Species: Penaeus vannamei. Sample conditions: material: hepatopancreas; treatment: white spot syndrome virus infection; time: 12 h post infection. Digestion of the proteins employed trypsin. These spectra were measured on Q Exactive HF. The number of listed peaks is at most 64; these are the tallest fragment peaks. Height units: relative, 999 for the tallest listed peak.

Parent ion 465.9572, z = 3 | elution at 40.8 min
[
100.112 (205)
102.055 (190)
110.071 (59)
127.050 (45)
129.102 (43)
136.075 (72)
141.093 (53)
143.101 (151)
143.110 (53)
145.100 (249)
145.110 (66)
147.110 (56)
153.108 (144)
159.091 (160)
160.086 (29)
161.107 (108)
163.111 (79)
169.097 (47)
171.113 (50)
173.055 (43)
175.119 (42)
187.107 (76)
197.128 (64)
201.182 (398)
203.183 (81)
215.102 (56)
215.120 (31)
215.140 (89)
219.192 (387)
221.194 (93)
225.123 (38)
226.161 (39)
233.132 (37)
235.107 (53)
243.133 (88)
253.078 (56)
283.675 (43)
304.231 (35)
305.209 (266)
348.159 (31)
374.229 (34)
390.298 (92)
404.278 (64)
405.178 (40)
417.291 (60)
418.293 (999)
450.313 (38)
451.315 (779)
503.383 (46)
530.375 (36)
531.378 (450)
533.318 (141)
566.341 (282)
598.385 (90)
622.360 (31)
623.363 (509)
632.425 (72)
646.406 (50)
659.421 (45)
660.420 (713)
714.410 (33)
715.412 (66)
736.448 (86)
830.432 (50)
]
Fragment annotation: 418.29 [b1], 451.32 [y1], 660.42 [b3], 531.38 [b2], 566.34 [y2], 305.21 [whole tag], 102.06 [immonium E], 390.30 [a1], 215.14 [internal LE-CO], 243.13 [internal LE], 736.45 [y4], 187.11 [internal VD-CO], 632.43 [a3], 215.10 [internal VD], 171.11 [internal AV], 503.38 [a2], 283.68 [y2++], 226.16 [y1++], 225.12 [internal LE-H2O]
Hits:
  [+304.2054]-LLEAVDK[+304.2054] (confidence 0.85)
Mods: an iTRAQ 8-plex tag on the N-terminus and an iTRAQ 8-plex tag on K7
Molecular formula: C49[13C]14H110N14[15N]2O18
Calculated monoisotopic mass: 1394.8594 Da
Error: -6.9 ppm
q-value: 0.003
Source protein: EH domain-containing protein 1 (C7M84_003308, A0A3R7N5R2)
Position in protein: 353-359
Taxon: Penaeus vannamei
Stretches of unproven order: A4-V5